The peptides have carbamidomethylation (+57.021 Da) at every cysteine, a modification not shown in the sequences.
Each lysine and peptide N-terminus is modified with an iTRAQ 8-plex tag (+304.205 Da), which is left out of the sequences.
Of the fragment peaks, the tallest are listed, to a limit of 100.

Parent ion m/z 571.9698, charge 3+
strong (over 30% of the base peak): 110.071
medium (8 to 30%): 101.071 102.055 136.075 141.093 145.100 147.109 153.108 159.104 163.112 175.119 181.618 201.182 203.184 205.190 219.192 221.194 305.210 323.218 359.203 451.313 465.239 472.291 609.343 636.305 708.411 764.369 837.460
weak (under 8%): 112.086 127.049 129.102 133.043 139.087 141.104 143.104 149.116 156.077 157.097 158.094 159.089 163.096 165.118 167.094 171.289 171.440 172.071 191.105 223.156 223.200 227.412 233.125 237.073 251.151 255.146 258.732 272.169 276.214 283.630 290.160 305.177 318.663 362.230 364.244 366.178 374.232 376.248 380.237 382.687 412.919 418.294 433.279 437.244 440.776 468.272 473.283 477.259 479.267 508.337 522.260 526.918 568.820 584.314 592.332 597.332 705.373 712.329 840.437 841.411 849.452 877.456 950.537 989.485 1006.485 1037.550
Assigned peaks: 175.119 [y1 +R], 272.169 [y2 +P], 359.203 [y3 +S], 472.291 [y4 +L], 609.343 [y5 +H], 305.177 [y5^2], 708.411 [y6 +V], 837.460 [y7 +E], 950.537 [y8 +L], 465.239 [b1 +C], 522.260 [b2 +G], 636.305 [b3 +N], 764.369 [b4 +Q], 877.456 [b5 +L], 1006.485 [b6 +E], 158.094 [y1-NH3], 255.146 [y2-NH3], 592.332 [y5-NH3], 989.485 [b6-NH3], 437.244 [a1], 849.452 [a5], 366.178 [EVH internal], 101.071 [Q immonium], 102.055 [E immonium], 110.071 [H immonium], 112.086 [R-NH3 immonium], 133.043 [C(cam) immonium], 305.210 [tag ion]
First choice: CGNQLEVHLSPR
Estimated confidence: confident
PTMs: only the fixed ones
Molecular formula: C65[13C]7H120N23[15N]O22S
Calculated monoisotopic mass: 1712.8935 Da
Explained intensity: 44%
Stretches of unproven order: none

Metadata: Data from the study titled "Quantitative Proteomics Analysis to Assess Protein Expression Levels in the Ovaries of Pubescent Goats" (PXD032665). The sample under study is from Capra hircus. The sample: strain: Anhui white goat; material: ovary; itraq mix: prepubertal and pubertal ovaries. Proteins were cut into peptides with trypsin. Instrument: Q Exactive HF.